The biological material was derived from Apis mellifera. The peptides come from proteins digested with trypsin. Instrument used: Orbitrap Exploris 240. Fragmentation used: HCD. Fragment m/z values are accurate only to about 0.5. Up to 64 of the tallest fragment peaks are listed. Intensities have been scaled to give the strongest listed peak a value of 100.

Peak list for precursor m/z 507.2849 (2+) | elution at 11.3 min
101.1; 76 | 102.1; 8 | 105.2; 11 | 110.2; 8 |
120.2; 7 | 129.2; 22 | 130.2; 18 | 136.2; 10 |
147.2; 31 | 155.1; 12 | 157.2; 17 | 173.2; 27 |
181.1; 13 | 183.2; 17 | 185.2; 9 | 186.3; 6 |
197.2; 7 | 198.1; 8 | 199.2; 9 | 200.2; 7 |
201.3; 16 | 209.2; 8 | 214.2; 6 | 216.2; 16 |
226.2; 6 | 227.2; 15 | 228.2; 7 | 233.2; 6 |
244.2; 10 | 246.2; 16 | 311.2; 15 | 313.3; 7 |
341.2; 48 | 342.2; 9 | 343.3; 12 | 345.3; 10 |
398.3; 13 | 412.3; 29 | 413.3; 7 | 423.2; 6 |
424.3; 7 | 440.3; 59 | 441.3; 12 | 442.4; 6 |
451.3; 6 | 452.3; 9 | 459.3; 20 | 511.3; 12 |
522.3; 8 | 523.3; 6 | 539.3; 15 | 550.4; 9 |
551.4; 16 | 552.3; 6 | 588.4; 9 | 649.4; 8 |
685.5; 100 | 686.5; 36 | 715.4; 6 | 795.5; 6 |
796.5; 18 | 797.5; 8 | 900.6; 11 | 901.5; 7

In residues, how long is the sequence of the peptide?
Number of residues: 9.

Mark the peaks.
147.2: y1 | 246.2: y2 | 345.3: y3 | 459.3: y4 | 588.4: y5 | 685.5: y6 | 343.3: y6++ | 900.6: y8 | 201.3: b2 | 129.2: y1-H2O | 795.5: y7-H2O | 183.2: b2-H2O | 311.2: b3-H2O | 173.2: a2 | 398.3: a4 or y7-H2O++ | 686.5: y6 M+1 | 901.5: y8 M+1

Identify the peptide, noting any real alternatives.
LSQPENVVK (very high)

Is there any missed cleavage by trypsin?
Missed cleavages: none.

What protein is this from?
Microsomal triglyceride transfer protein large subunit (551250, A0A7M7R9P8), residues 840 to 848.

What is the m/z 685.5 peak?
Peak m/z 685.5 -> y6: the last 6 residues (PENVVK), charge 1+.